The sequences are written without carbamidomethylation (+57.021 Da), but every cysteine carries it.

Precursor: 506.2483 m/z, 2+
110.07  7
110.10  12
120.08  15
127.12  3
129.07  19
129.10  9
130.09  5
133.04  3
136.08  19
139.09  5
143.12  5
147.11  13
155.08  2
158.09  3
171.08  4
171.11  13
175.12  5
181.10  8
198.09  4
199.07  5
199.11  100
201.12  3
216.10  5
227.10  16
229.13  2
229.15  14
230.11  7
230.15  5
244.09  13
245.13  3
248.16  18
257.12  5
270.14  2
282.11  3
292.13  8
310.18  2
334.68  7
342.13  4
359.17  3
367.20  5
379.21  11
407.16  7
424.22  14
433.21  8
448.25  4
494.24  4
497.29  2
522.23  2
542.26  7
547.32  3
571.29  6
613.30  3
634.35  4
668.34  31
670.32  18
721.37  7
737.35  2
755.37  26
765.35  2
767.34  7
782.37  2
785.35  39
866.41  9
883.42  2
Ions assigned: y1 (147.11), y2 (310.18), y3 (367.20), y4 (424.22), y5 (571.29), y6 (668.34), y6++ (334.68), y7 (755.37), y8 (883.42), b2 (129.07), b3 (257.12), y1-H2O (129.10), y1-NH3 (130.09), y7-H2O (737.35), y8-NH3 (866.41), y8-H2O++ (433.21), a3 (229.13), int PFGG (359.17), int PFGGY (522.23), imm F (120.08), imm Y (136.08)
ID: GAQSPFGGYK (confidence 0.99)
Mods: none; Calculated monoisotopic mass: 1010.4821 Da; Matched intensity: 34%; Bond coverage: 8 of 9; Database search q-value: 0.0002; From protein: Aldehyde dehydrogenase, mitochondrial (ALDH2, P05091); Neutral mass: 1010.482 Da

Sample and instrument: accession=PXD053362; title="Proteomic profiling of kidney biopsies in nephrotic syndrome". The sample derives from Homo sapiens. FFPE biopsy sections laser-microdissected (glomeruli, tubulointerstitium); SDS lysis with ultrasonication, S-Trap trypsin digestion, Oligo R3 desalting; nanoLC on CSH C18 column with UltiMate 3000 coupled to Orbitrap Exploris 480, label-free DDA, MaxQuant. The sample: material: laser-microdissected kidney biopsy tissue (FFPE); clinical group: idiopathic nephrotic syndrome. Peptides were generated by digestion with trypsin. Instrument used: Orbitrap Exploris 480. Fragmentation used: HCD.